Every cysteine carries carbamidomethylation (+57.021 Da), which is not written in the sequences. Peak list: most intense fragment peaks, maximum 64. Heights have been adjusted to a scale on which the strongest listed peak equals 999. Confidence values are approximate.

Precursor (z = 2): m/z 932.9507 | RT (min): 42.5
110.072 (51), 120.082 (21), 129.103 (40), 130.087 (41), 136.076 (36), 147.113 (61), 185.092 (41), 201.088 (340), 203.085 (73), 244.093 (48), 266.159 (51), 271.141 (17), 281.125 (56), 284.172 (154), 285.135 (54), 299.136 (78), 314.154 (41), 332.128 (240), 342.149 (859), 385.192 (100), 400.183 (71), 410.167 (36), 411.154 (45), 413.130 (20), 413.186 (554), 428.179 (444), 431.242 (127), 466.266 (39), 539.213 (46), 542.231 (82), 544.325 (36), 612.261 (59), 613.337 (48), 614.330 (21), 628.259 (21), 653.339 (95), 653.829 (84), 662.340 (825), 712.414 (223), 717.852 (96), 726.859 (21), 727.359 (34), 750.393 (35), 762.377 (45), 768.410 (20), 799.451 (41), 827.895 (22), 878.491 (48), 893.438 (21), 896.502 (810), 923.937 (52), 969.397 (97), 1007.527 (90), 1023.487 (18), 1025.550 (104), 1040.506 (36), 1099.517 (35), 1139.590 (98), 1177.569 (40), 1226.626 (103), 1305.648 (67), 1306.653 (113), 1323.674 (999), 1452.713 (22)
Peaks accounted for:
y(1) 147.113
y(2) 284.172
y(3) 431.242
y(4) 544.325
y(6) 712.414
y(7) 799.451
y(8) 896.502
y(9) 1025.550
y(10) 1139.590
y(11) 1226.626
y(12) 1323.674
y(12)++ 662.340
y(13) 1452.713
y(13)++ 726.859
y(14)++ 762.377
y(15)++ 827.895
b(3) 342.149
b(4) 413.186
b(5) 542.231
b(9) 969.397
y(1)-H2O 129.103
y(1)-NH3 130.087
y(8)-H2O 878.491
y(9)-H2O 1007.527
y(12)-H2O 1305.648
y(12)-NH3 1306.653
y(12)-H2O++ 653.339
y(12)-NH3++ 653.829
y(13)-H2O++ 717.852
a(3) 314.154
a(4) 385.192
precursor-H2O++ 923.937
PS internal 185.092
AE internal 201.088
MA internal 203.085
NE internal 244.093
PSN-H2O internal 281.125
FH internal 285.135
PSN internal 299.136
MAE internal 332.128
EPSN internal 428.179
PSPAL internal 466.266
PSNEPS internal 612.261
PSPALF internal 613.337
immonium H 110.072
immonium F 120.082
y(13)++ isotope 727.359
Matches:
* [-17.0265]-QVMAEPSNEPSPALFHK - 0.99
Modified residues: cyclisation to pyroglutamate on the N-terminus
Formula: C83H125N21O26S
Precursor error: +2.3 ppm
Intensity explained: 93%
Bond coverage: 14 of 16
Protein: Histone-lysine N-methyltransferase SMYD1 (SMYD1, Q8NB12)
Protein's organism: Homo sapiens

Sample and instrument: organism=Homo sapiens. Fragmentation method: HCD.